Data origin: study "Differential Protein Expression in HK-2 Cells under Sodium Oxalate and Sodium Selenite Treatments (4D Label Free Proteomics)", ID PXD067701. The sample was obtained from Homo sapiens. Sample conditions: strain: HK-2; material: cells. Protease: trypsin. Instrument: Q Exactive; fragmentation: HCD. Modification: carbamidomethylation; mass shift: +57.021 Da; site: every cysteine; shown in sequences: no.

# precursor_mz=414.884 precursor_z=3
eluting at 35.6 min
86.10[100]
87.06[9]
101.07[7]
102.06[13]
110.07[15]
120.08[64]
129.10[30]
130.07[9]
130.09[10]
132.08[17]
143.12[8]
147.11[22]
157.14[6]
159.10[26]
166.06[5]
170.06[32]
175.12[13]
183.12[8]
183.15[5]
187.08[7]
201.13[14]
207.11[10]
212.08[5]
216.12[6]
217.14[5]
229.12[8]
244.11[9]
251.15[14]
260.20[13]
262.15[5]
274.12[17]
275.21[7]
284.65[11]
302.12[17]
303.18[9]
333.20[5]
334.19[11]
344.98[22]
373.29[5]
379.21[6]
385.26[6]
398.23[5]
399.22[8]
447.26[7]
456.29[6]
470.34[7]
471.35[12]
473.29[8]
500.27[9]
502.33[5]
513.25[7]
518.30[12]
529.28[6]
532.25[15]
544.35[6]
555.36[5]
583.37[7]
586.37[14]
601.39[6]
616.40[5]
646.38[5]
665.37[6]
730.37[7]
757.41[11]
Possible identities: {"WDALGSLTHSR": 0.65, "something unlisted": 0.35}
Neutral mass: 1241.630 Da
What each peak is: immonium L/I at 86.10, immonium W at 159.10, b2 at 302.12, a2 at 274.12, immonium H at 110.07, y1 at 175.12, y7 at 757.41, y4 at 500.27, y3 at 399.22, y7++ at 379.21, y2 at 262.15